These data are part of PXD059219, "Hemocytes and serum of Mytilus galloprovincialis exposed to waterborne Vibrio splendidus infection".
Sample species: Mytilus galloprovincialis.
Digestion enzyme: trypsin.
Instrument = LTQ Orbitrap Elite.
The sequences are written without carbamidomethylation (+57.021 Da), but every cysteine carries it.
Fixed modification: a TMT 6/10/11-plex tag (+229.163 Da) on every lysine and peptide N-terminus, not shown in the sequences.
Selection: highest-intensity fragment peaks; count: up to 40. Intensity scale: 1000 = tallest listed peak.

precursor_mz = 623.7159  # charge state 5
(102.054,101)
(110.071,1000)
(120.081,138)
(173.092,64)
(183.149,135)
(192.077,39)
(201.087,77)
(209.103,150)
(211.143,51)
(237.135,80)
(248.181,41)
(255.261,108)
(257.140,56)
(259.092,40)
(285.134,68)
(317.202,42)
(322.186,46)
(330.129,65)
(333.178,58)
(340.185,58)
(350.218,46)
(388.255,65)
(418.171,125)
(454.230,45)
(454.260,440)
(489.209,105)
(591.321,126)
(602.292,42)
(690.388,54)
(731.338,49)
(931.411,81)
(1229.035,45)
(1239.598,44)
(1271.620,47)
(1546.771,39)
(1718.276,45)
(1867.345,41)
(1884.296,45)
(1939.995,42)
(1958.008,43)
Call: SHHVAFSAELTHPIENIAAEEIAHFD 90%
PTMs: only the fixed ones
Chemical formula: C137[13C]4H209N36[15N]O43
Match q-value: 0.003
Precursor neutral mass: 3113.543 Da
Peptide ends: one end was not made by the enzyme
Residues whose order the peaks leave open: A5-A18, A19-E20, H24-D26
Fragment matches:
(102.054,101) = immonium E
(110.071,1000) = immonium H
(120.081,138) = immonium F
(173.092,64) = internal AE-CO
(183.149,135) = internal PI-CO
(192.077,39) = ?
(201.087,77) = internal AE
(209.103,150) = internal AH
(211.143,51) = internal PI
(237.135,80) = internal HV
(248.181,41) = ?
(255.261,108) = ?
(257.140,56) = internal HF-CO
(259.092,40) = internal EE
(285.134,68) = internal HF
(317.202,42) = b(1)
(322.186,46) = internal IAH
(330.129,65) = internal AEE
(333.178,58) = ?
(340.185,58) = internal PIE
(350.218,46) = ?
(388.255,65) = ?
(418.171,125) = y(3)
(454.230,45) = internal PIEN
(454.260,440) = b(2)
(489.209,105) = y(4)
(591.321,126) = b(3)
(602.292,42) = y(5)
(690.388,54) = b(4)
(731.338,49) = y(6)
(931.411,81) = y(8)
(1229.035,45) = ?
(1239.598,44) = ?
(1271.620,47) = ?
(1546.771,39) = ?
(1718.276,45) = ?
(1867.345,41) = ?
(1884.296,45) = ?
(1939.995,42) = ?
(1958.008,43) = ?